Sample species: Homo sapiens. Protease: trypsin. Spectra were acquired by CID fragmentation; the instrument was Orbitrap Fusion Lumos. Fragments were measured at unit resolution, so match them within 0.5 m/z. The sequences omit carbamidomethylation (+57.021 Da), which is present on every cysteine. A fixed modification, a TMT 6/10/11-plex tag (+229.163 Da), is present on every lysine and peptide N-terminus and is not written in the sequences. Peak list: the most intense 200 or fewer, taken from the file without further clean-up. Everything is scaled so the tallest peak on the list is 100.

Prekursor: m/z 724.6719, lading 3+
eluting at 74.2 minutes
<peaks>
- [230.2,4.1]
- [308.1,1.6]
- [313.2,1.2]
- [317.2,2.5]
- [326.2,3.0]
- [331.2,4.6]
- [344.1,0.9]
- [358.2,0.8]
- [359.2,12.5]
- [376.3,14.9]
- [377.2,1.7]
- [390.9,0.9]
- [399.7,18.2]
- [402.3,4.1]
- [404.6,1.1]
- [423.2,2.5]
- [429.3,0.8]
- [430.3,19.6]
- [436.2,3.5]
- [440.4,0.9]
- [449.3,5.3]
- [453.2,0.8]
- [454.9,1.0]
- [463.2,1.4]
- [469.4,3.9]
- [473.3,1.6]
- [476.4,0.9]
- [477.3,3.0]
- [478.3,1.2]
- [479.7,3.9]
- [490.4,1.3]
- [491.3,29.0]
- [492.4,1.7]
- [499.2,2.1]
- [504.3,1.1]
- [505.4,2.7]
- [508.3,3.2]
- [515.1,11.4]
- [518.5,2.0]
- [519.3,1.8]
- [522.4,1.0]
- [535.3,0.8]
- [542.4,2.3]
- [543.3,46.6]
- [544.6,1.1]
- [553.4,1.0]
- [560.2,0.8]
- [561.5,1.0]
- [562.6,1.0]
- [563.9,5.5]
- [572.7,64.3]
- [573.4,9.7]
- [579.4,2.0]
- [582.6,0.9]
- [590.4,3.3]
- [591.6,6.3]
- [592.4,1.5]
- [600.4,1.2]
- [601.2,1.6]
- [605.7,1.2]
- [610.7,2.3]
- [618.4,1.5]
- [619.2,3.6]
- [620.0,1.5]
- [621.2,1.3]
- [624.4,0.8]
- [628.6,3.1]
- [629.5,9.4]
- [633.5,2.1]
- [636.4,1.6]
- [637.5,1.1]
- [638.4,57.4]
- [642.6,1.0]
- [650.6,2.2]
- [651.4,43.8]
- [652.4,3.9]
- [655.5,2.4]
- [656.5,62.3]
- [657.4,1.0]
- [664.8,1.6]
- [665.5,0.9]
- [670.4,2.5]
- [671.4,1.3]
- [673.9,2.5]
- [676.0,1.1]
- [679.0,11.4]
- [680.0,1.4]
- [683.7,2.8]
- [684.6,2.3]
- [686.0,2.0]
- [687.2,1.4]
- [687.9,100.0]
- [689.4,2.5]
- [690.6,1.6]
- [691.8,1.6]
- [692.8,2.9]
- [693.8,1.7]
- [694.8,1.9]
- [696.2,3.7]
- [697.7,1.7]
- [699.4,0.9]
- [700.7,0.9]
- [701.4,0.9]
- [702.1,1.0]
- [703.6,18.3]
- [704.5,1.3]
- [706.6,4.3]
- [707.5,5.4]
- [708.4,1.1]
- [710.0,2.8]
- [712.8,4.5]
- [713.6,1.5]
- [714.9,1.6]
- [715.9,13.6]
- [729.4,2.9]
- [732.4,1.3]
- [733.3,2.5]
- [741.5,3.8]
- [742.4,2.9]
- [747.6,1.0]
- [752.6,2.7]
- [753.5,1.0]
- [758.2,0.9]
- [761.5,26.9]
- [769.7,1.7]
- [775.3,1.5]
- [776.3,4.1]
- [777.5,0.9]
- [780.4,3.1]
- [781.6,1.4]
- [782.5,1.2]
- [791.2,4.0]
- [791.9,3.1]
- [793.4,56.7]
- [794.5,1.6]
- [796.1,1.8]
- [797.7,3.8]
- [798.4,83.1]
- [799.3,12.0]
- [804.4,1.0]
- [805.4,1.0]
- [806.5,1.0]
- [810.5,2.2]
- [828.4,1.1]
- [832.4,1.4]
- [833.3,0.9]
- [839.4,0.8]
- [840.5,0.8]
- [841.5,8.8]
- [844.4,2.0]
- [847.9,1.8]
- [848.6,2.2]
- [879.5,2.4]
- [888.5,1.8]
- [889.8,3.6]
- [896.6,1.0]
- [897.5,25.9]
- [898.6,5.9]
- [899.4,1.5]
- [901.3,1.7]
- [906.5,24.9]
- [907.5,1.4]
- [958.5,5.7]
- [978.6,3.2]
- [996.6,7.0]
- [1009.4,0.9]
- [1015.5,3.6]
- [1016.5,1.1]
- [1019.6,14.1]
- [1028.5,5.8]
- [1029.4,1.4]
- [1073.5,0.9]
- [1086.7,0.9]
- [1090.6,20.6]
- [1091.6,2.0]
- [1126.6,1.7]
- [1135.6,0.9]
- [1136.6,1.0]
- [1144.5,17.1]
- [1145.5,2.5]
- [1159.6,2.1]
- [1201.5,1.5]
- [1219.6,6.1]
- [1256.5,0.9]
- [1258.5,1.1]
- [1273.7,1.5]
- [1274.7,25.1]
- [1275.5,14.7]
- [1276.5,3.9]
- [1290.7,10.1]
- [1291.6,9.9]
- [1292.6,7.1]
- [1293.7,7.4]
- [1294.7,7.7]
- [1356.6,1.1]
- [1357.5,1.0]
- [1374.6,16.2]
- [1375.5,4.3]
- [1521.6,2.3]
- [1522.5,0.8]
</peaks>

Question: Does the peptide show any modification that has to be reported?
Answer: None to report.

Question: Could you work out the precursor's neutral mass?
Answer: By the relation M = (m/z − 1.00728) × 3, M is 2170.994 Da.

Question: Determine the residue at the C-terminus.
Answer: Lysine, symbol K.

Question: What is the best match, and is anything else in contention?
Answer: SPEGEDGNEMVFCDK
Probability correct: 99%
Other contenders: -

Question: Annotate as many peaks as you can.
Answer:
317.2 b1
326.2 y3++
359.2 y1-NH3
376.3 y1
377.2 y1 M+1
399.7 y4++
449.3 y5++
491.3 y2
492.4 y2 M+1
508.3 b8++
515.1 y6++
543.3 b3
572.7 b9++
629.5 b10-H2O++
638.4 b10++
651.4 y3
652.4 y3 M+1
679.0 b11-H2O++
687.9 b11++
729.4 b5
761.5 b12++
780.4 y4-H2O
798.4 y4
799.3 y4 M+1
841.5 b13++
879.5 y5-H2O
897.5 y5
898.6 y5 M+1
1015.5 b8
1016.5 b8 M+1
1028.5 y6
1029.4 y6 M+1
1144.5 b9
1145.5 b9 M+1
1374.6 b11
1375.5 b11 M+1
1521.6 b12
1522.5 b12 M+1

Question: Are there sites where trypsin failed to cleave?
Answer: No missed cleavages.